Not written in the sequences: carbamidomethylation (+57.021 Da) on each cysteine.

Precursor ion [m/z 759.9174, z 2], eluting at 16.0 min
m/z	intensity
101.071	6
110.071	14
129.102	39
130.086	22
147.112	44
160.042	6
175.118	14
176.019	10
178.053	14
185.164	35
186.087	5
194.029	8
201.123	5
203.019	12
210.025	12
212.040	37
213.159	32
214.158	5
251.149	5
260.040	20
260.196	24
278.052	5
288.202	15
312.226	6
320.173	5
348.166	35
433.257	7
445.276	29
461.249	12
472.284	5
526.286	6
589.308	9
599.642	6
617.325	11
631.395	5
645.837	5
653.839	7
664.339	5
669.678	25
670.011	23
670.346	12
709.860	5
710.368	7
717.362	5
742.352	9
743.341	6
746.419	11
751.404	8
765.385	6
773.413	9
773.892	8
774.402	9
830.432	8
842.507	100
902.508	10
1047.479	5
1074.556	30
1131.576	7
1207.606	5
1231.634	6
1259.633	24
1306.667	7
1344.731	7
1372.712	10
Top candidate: VIVYRDGVGDGQLK [0.99]
PTMs: none; Monoisotopic mass: 1517.8202 Da; Intensity explained: 44%; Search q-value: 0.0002
Assignments: 101.07 (immonium Q), 129.10 (y1-18), 130.09 (y1-17), 147.11 (y1), 185.16 (a2), 213.16 (b2), 260.20 (y2), 312.23 (b3), 445.28 (y4), 617.33 (y6), 631.40 (b5), 653.84 (y12^2+), 746.42 (b6), 751.40 (precursor-17^2+), 773.41 (y8), 902.51 (b8), 1074.56 (b10), 1131.58 (b11), 1207.61 (y11), 1231.63 (a12), 1259.63 (b12), 1306.67 (y12), 1344.73 (a13), 1372.71 (b13)

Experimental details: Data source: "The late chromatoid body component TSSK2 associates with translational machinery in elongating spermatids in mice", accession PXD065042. Sample organism: Mus musculus. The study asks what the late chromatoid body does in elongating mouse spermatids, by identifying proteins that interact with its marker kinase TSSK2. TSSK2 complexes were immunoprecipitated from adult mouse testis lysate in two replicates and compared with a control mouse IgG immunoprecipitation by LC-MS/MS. Sample conditions: strain: C57BL/6; material: testis lysate; treatment: anti-TSSK2 immunoprecipitation; extract: co-immunoprecipitation on Protein G beads. The proteins underwent trypsin digestion. These are HCD spectra acquired on Q Exactive HF.